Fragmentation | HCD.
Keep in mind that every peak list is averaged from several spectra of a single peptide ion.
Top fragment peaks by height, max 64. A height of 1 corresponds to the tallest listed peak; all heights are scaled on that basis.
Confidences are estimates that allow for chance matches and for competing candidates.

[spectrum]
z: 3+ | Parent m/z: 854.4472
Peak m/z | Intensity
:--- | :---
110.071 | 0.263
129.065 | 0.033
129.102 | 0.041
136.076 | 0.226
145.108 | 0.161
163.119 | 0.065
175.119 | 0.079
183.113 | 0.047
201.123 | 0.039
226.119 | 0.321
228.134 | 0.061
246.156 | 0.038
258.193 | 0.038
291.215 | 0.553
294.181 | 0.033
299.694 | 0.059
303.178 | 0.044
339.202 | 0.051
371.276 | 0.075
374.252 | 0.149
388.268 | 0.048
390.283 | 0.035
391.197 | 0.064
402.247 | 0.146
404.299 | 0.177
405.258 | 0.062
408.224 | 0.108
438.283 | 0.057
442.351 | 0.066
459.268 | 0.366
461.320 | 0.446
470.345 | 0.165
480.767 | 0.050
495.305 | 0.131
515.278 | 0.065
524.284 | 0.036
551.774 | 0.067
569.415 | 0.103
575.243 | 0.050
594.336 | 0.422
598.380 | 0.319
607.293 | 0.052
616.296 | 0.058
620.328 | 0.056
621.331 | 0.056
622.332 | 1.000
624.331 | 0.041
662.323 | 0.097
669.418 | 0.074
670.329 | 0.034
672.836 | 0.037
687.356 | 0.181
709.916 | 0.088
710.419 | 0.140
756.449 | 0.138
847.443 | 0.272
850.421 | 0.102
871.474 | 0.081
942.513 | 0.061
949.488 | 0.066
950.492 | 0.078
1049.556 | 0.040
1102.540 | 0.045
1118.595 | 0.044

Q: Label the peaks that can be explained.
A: 291.215 -> y1 +K[iTRAQ4plex], 404.299 -> y2 +L, 461.320 -> y3 +G, 598.380 -> y4 +H, 299.694 -> y4++, 669.418 -> y5 +A, 756.449 -> y6 +S, 871.474 -> y7 +D, 942.513 -> y8 +A, 1102.540 -> y9 +C[Carbamidomethyl], 551.774 -> y9++, 616.296 -> y10++ +E, 672.836 -> y11++ +I, 246.156 -> b1 +[iTRAQ4plex]-T, 303.178 -> b2 +G, 402.247 -> b3 +V, 459.268 -> b4 +G, 622.332 -> b5 +Y, 847.443 -> b7 +PQ, 1118.595 -> b10 +LSA, 607.293 -> y10-H2O++, 374.252 -> a3, 594.336 -> a5, 183.113 -> internal LS-H2O, 201.123 -> internal LS, 226.119 -> internal PQ, 339.202 -> internal PQL, 110.071 -> imm. H, 136.076 -> imm. Y, 145.108 -> cleaved tag

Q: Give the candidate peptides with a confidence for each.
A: [iTRAQ4plex]-TGVGYPQLSAVIEC[Carbamidomethyl]ADSAHGLK[iTRAQ4plex] (99%)